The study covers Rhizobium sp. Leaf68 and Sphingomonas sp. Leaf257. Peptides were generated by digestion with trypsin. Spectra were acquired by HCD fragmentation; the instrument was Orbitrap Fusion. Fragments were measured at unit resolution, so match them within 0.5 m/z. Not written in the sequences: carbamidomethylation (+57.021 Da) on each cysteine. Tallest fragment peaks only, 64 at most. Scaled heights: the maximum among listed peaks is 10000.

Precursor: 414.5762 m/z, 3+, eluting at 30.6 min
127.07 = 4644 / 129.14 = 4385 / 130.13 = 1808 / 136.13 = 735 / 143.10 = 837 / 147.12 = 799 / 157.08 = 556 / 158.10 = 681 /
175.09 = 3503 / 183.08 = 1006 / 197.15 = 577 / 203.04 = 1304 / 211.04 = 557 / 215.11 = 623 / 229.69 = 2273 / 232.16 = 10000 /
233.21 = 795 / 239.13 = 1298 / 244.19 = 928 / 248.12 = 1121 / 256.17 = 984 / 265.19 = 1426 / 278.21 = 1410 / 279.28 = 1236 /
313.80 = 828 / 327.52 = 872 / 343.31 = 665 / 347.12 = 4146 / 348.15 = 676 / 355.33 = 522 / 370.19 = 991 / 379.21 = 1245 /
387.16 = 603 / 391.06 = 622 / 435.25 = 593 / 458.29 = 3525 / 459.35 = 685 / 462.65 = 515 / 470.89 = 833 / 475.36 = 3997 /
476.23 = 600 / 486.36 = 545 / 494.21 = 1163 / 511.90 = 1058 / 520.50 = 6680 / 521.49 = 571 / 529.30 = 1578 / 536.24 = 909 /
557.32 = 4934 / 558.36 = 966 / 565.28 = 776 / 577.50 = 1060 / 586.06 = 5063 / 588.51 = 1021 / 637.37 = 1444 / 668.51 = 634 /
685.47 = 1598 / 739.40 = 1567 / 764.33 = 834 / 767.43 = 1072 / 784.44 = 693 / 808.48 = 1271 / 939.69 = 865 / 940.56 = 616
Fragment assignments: y1 +R = 175.09, y2 +G = 232.16, y3 +D = 347.12, y4 +K = 475.36, y6 +PL = 685.47, y6²⁺ = 343.31, y7 +V = 784.44, y8²⁺ +R = 470.89, y9²⁺ +V = 520.50, y10²⁺ +M = 586.06, b2 +AM = 203.04, b4 +VR = 458.29, b4²⁺ = 229.69, b5 +V = 557.32, b7 +PL = 767.43, y1-H2O = 157.08, y1-NH3 = 158.10, y2-NH3 = 215.11, b6-NH3 = 637.37, b4+i = 459.35, y4+i = 476.23, b5+i = 558.36
Candidate peptides:
  AMVRVPLKDGR, probability 0.99
Modified residues: none
Calculated mass: 1240.7074 Da
Intensity explained: 55%
Backbone bonds with an ion: 9 of 10
Measured neutral mass: 1240.707 Da